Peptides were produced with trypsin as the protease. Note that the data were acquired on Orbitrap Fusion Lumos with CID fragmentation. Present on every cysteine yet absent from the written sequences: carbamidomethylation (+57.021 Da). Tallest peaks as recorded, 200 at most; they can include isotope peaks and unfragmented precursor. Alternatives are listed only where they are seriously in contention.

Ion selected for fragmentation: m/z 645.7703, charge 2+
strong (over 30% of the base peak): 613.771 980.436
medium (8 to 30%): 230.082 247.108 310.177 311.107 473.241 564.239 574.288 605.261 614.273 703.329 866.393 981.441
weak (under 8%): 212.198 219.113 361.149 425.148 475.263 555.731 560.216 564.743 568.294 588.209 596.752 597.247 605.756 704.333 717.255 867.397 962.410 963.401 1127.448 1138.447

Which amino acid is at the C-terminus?
Residue: lysine (K).

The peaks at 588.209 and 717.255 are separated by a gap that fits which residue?
The gap equals 129.046 and corresponds to glutamate (E), which has a residue mass of 129.043.

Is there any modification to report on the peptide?
Yes (oxidation on M2).

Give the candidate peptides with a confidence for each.
YM[Oxidation]NYETYYK
ID confidence: 0.99
Could also be: none in contention

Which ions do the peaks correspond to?
- 247.108: b2-64
- 310.177: y2
- 311.107: b2
- 361.149: b3-64
- 425.148: b3
- 473.241: y3
- 555.731: y8-17^2
- 560.216: a4
- 564.239: y8^2
- 564.743: y8^2 M+1
- 574.288: y4
- 588.209: b4
- 613.771: precursor-64^2
- 614.273: precursor-64^2 M+1
- 703.329: y5
- 704.333: y5 M+1
- 717.255: b5
- 866.393: y6
- 867.397: y6 M+1
- 963.401: y7-17
- 980.436: y7
- 981.441: y7 M+1

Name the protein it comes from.
Merozoite surface protein MSA180 (PF3D7_1014100, Q8IJQ4), residues 289 to 297.

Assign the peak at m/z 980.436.
The ion observed at m/z 980.436 is y7. It represents the last 7 residues (NYETYYK), charge 1+.